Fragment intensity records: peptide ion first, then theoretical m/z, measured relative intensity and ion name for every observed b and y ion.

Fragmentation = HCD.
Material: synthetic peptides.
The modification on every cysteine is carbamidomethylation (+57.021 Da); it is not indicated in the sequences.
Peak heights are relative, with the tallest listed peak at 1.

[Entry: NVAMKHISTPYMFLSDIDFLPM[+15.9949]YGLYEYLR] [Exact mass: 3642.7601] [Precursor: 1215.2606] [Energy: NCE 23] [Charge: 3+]
175.119|0.04 "y1"
214.119|0.03 "b2"
285.156|0.04 "b3"
451.266|0.05 "y3"
580.309|0.07 "y4"
660.818|0.45 "y10 2+"
717.360|0.07 "y11 2+"
743.372|0.08 "y5"
760.873|0.07 "b13 2+"
794.434|0.04 "b7"
817.415|0.09 "b14 2+"
856.456|0.03 "y6"
860.931|0.04 "b15 2+"
881.466|0.03 "b8"
913.478|0.07 "y7"
918.445|0.20 "b16 2+"
974.987|0.15 "b17 2+"
982.514|0.09 "b9"
1032.500|0.18 "b18 2+"
1076.541|0.07 "y8"
1106.034|0.30 "b19 2+"
1162.576|0.70 "b20 2+"
1320.629|1.00 "y10"
1433.713|0.15 "y11"
1580.782|0.06 "y12"
1695.809|0.08 "y13"
END

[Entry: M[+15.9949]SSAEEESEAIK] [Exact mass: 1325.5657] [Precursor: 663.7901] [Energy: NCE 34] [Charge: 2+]
147.113|0.34 "y1"
235.075|1.00 "b2"
260.197|0.21 "y2"
322.107|0.15 "b3"
331.234|0.36 "y3"
393.144|0.06 "b4"
460.277|0.14 "y4"
503.240|0.01 "y9 2+"
522.186|0.05 "b5"
547.309|0.42 "y5"
651.229|0.03 "b6"
676.351|0.38 "y6"
780.272|0.03 "b7"
805.394|0.65 "y7"
867.304|0.01 "b8"
934.436|0.75 "y8"
996.346|0.01 "b9"
1005.474|0.62 "y9"
1067.383|0.01 "b10"
1092.505|0.65 "y10"
1179.538|0.27 "y11"
END

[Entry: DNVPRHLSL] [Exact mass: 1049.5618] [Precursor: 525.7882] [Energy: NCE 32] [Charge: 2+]
110.071|0.02 "imm. H"
132.102|0.04 "y1"
219.134|0.11 "y2"
230.077|0.78 "b2"
329.146|0.05 "b3"
332.218|0.01 "y3"
360.183|0.11 "b6 2+"
361.719|0.07 "y6 2+"
411.253|0.04 "y7 2+"
416.725|0.07 "b7 2+"
460.241|0.10 "b8 2+"
468.275|0.02 "y8 2+"
582.299|0.07 "b5"
625.378|0.04 "y5"
719.358|0.33 "b6"
722.431|1.00 "y6"
821.499|0.08 "y7"
832.442|0.06 "b7"
919.474|0.01 "b8"
935.542|0.01 "y8"
END

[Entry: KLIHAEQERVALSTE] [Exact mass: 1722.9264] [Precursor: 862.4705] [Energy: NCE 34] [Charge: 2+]
148.060|0.14 "y1"
242.186|0.12 "b2"
249.108|0.19 "y2"
336.140|0.07 "y3"
355.270|0.39 "b3"
492.329|0.35 "b4"
553.309|0.13 "b9 2+"
563.366|0.14 "b5"
602.844|0.15 "b10 2+"
638.362|0.17 "b11 2+"
685.339|0.75 "y12 2+"
692.409|0.09 "b6"
694.904|0.35 "b12 2+"
738.420|0.17 "b13 2+"
741.881|0.16 "y13 2+"
775.431|0.17 "y7"
788.944|0.06 "b14 2+"
904.473|0.13 "y8"
1032.532|0.26 "y9"
1161.575|0.42 "y10"
1232.612|1.00 "y11"
1369.671|0.54 "y12"
1482.755|0.08 "y13"
END

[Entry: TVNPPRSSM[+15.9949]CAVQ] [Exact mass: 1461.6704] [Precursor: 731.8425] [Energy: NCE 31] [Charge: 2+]
147.076|1.00 "y1"
201.123|0.57 "b2"
246.145|0.49 "y2"
315.166|0.34 "b3"
317.182|0.02 "y3"
412.219|0.01 "b4"
477.213|0.06 "y4"
493.740|0.01 "b9 2+"
526.237|0.02 "y9 2+"
573.755|0.14 "b10 2+"
574.763|0.59 "y10 2+"
609.274|0.33 "b11 2+"
631.784|0.10 "y11 2+"
658.808|0.11 "b12 2+"
665.373|0.03 "b6"
752.405|0.01 "b7"
839.437|0.03 "b8"
954.413|0.02 "y8"
986.472|0.08 "b9"
1051.466|0.14 "y9"
1146.503|0.05 "b10"
1148.519|0.52 "y10"
1217.540|0.34 "b11"
1262.562|0.23 "y11"
1316.609|0.41 "b12"
END

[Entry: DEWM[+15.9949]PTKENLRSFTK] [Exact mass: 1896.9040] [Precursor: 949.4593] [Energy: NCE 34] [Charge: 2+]
147.113|0.09 "y1"
245.077|0.44 "b2"
248.160|0.12 "y2"
395.229|0.03 "y3"
431.156|1.00 "b3"
482.261|0.10 "y4"
561.817|0.08 "y9 2+"
578.192|0.22 "b4"
612.341|0.09 "y10 2+"
638.362|0.15 "y5"
660.867|0.66 "y11 2+"
734.385|0.12 "y12 2+"
751.446|0.09 "y6"
827.424|0.08 "y13 2+"
865.489|0.25 "y7"
891.946|0.06 "y14 2+"
994.532|0.34 "y8"
1122.627|0.16 "y9"
1223.674|0.10 "y10"
1320.727|0.93 "y11"
END

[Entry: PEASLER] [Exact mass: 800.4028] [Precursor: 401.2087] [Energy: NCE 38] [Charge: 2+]
175.119|1.00 "y1"
227.103|0.23 "b2"
298.140|0.03 "b3"
304.162|0.04 "y2"
417.246|0.04 "y3"
504.278|0.17 "y4"
575.315|0.57 "y5"
704.357|0.51 "y6"
END

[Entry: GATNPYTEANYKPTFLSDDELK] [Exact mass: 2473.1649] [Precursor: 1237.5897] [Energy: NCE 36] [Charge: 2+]
129.066|0.11 "b2"
147.113|0.27 "y1"
230.114|0.13 "b3"
260.197|0.37 "y2"
344.156|0.39 "b4"
389.239|0.09 "y3"
441.209|0.05 "b5"
504.266|0.23 "y4"
619.293|0.22 "y5"
706.325|0.42 "y6"
819.409|0.18 "y7"
905.400|0.20 "b9"
966.478|0.09 "y8"
1067.526|0.13 "y9"
1164.578|1.00 "y10"
1292.673|0.12 "y11"
END

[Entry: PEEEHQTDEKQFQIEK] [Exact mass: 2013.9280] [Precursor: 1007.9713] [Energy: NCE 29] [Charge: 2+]
147.113|0.14 "y1"
227.103|0.35 "b2"
276.155|0.26 "y2"
356.145|0.39 "b3"
389.239|0.53 "y3"
485.188|0.54 "b4"
517.298|0.44 "y4"
612.262|0.09 "b10 2+"
622.247|0.86 "b5"
664.366|0.58 "y5"
676.292|0.14 "b11 2+"
749.826|0.24 "b12 2+"
750.305|1.00 "b6"
765.881|0.49 "y12 2+"
792.425|0.33 "y6"
813.855|0.65 "b13 2+"
830.402|0.28 "y13 2+"
851.353|0.32 "b7"
870.397|0.92 "b14 2+"
894.924|0.57 "y14 2+"
920.520|0.24 "y7"
934.919|0.86 "b15 2+"
959.445|0.21 "y15 2+"
966.380|0.81 "b8"
1049.563|0.50 "y8"
1095.422|0.42 "b9"
1164.589|0.28 "y9"
1223.517|0.29 "b10"
1265.637|0.69 "y10"
1351.576|0.16 "b11"
1393.696|0.38 "y11"
1498.645|0.21 "b12"
1530.755|0.32 "y12"
1626.703|0.26 "b13"
1739.787|0.11 "b14"
END

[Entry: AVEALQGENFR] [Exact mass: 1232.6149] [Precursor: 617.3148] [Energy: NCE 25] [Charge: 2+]
171.113|0.42 "b2"
175.119|0.04 "y1"
300.155|0.31 "b3"
322.187|0.05 "y2"
371.193|0.54 "b4"
375.680|0.05 "y6 2+"
432.222|0.07 "y7 2+"
436.230|0.12 "y3"
467.741|0.03 "y8 2+"
484.277|0.28 "b5"
532.262|0.21 "y9 2+"
565.273|0.09 "y4"
581.796|0.04 "y10 2+"
612.335|0.12 "b6"
622.294|1.00 "y5"
669.357|0.02 "b7"
750.353|0.99 "y6"
798.399|0.03 "b8"
863.437|0.51 "y7"
912.442|0.01 "b9"
934.474|0.45 "y8"
1059.510|0.01 "b10"
1063.517|0.42 "y9"
END

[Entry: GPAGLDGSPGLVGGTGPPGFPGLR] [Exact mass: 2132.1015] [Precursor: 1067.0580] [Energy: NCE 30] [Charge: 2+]
155.081|0.08 "b2"
175.119|0.06 "y1"
226.119|0.09 "b3"
283.140|0.07 "b4"
288.203|0.01 "y2"
345.224|0.03 "y3"
396.224|0.11 "b5"
442.277|0.35 "y4"
511.251|0.15 "b6"
568.273|0.03 "b7"
589.346|0.04 "y5"
646.367|0.04 "y6"
655.305|0.15 "b8"
739.909|0.23 "y16 2+"
743.420|0.10 "y7"
752.357|0.01 "b9"
783.425|0.01 "y17 2+"
809.379|0.01 "b10"
840.473|0.26 "y8"
897.494|0.26 "y9"
922.463|0.07 "b11"
998.542|0.08 "y10"
1021.531|0.09 "b12"
1038.547|0.03 "y23 2+"
1055.563|0.13 "y11"
1078.553|0.01 "b13"
1112.585|0.73 "y12"
1135.574|0.01 "b14"
1211.653|0.36 "y13"
1236.622|0.01 "b15"
1293.643|0.01 "b16"
1324.737|0.06 "y14"
1381.759|0.10 "y15"
1478.811|1.00 "y16"
1565.844|0.08 "y17"
1622.865|0.19 "y18"
1691.839|0.01 "b20"
1737.892|0.11 "y19"
END